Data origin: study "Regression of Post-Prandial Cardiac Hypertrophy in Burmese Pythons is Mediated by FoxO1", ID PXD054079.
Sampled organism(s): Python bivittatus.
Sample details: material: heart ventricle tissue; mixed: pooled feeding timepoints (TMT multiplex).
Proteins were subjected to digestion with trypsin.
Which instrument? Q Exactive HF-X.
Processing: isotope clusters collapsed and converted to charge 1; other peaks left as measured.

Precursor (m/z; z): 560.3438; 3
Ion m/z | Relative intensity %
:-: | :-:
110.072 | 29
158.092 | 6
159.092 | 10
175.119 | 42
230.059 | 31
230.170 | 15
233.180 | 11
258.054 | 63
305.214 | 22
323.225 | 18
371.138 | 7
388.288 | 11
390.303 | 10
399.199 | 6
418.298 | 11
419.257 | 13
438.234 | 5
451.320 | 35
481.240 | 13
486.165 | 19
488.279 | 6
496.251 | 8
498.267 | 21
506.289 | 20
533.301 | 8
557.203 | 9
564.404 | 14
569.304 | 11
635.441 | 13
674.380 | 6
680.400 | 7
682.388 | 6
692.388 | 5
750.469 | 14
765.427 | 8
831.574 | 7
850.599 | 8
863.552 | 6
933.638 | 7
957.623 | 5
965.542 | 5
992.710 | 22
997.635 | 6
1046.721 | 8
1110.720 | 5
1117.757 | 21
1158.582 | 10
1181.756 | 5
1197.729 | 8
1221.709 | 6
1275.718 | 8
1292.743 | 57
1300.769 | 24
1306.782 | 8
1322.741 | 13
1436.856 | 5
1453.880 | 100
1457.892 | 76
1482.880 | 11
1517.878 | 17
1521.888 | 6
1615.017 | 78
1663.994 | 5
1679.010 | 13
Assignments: 158.092 [y1-NH3], 175.119 [y1], 305.214 [tag ion], 390.303 [a1], 418.298 [b1], 481.240 [y4-NH3], 498.267 [y4], 569.304 [y5], 682.388 [y6], 765.427 [y7-CH4SO], 850.599 [b2], 933.638 [b3-CH4SO], 997.635 [b3], 1046.721 [b4-CH4SO], 1110.720 [b4], 1117.757 [b5-CH4SO], 1181.756 [b5], 1197.729 [y8-CH4SO], 1679.010 [p]
Hits:
  [+304.2071]-IK[+304.2071]M[+15.9949]IAPPER (good, 90%)
Modified residues: a TMTpro tag on the N-terminus, a TMTpro tag on K2 and oxidation on M3; Calculated monoisotopic mass: 1678.0097 Da; Matched intensity: 21%; Bonds covered: 6 of 8